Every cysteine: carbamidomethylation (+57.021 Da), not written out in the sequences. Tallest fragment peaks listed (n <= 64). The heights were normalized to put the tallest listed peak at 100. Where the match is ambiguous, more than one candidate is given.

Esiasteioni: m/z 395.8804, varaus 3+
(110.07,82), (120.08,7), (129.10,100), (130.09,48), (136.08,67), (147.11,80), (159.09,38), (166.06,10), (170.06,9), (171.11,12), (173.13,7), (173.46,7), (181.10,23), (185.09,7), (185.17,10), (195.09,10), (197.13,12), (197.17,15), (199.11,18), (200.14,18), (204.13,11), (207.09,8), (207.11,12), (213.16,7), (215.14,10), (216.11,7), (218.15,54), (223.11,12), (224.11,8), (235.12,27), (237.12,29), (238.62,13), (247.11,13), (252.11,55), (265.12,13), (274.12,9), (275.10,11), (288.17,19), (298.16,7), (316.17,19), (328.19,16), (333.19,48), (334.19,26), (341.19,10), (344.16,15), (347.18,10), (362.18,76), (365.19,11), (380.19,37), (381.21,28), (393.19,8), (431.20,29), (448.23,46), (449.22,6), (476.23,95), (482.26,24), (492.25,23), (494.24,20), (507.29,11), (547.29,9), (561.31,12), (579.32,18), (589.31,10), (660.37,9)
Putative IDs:
#1 EIHNIPTYAK, near certain, 99%
Modified residues: none; Elemental formula: C54H84N14O16; Protein: Bifunctional protein RfaE, domain I (rfaE, D5RFR1); Protein's organism: Fusobacterium nucleatum; Precursor neutral mass: 1184.619 Da
Marked peaks:
129.10	y_1-H2O
476.23	b_4-H2O
110.07	immonium H
147.11	y_1
362.18	b_3-H2O
136.08	immonium Y
252.11	int(HN)
218.15	y_2
130.09	y_1-NH3
380.19	b_3
237.12	int(TY-CO)
381.21	y_3
482.26	y_4
181.10	int(PT-H2O)
494.24	b_4
579.32	y_5
200.14	y_2-H2O
199.11	int(PT)
265.12	int(TY)
247.11	int(TY-H2O)
238.62	b_4-H2O 2+
561.31	y_5-H2O
171.11	int(PT-CO)
365.19	int(IHN)
215.14	a_2
589.31	b_5-H2O
224.11	int(HN-CO)

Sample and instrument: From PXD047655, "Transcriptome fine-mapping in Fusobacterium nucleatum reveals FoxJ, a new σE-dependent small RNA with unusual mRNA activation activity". The sample was prepared from Fusobacterium nucleatum subsp. nucleatum ATCC 23726. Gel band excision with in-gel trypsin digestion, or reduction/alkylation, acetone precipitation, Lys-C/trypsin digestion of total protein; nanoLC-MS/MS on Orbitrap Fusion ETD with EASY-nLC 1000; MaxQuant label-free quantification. Recorded for this sample: strain: ATCC 23726; material: cells; genome: NZ_CP028109.1. Proteolytic enzyme: trypsin. Spectra were recorded on Orbitrap Fusion using HCD fragmentation.